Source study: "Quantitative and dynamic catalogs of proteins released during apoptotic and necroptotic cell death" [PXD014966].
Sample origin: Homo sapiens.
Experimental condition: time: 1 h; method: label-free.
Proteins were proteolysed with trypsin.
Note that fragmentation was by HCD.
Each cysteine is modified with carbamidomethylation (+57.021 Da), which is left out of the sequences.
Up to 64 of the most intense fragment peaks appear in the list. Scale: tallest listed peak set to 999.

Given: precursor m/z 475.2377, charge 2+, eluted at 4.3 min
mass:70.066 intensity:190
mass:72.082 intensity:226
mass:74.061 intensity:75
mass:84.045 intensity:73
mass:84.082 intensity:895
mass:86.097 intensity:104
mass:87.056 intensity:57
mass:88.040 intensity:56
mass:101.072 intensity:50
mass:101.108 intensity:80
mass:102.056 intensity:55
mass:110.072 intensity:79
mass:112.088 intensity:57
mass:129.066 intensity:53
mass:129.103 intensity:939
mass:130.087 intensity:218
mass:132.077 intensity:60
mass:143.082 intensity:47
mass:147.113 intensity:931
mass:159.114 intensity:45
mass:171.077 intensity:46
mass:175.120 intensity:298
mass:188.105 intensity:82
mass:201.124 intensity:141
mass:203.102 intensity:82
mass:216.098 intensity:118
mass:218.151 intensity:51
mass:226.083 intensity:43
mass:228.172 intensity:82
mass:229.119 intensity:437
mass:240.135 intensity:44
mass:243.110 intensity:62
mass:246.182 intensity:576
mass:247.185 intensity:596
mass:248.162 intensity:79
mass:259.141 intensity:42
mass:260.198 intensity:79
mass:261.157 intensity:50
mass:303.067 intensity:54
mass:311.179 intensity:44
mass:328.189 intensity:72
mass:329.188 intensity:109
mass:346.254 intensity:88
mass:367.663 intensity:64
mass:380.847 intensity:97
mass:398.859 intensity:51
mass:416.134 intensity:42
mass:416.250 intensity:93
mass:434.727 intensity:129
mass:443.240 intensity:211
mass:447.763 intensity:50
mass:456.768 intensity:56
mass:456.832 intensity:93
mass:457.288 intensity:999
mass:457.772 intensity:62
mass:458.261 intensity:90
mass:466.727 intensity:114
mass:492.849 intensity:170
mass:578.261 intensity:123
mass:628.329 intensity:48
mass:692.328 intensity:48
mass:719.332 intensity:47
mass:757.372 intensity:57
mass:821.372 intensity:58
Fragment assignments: y_1 +K at 147.113, y_2 +T at 248.162, y_4 +PA at 416.250, y_6 +EM(ox) at 692.328, y_7 +E at 821.372, y_1-18 at 129.103, y_1-17 at 130.087, y_6-64 at 628.329, y_7-64 at 757.372, b_2-18 at 240.135, a_1 at 101.108, precursor-64^2 at 443.240, precursor-17^2 at 466.727, imm P at 70.066, imm T at 74.061, imm E-18 at 84.045, imm K-17 at 84.082, imm E at 102.056
Likeliest peptide: KEEM(ox)PATK
Confidence: 99%
Monoisotopic mass: 948.4586 Da
Intensity explained: 41%
Backbone bonds with an ion: 5 of 7
Protein: Nuclear pore complex protein Nup153 (NUP153, P49790)
Location: 1072-1079
Species: Homo sapiens
Order taken from the database: E3-M4, P5-A6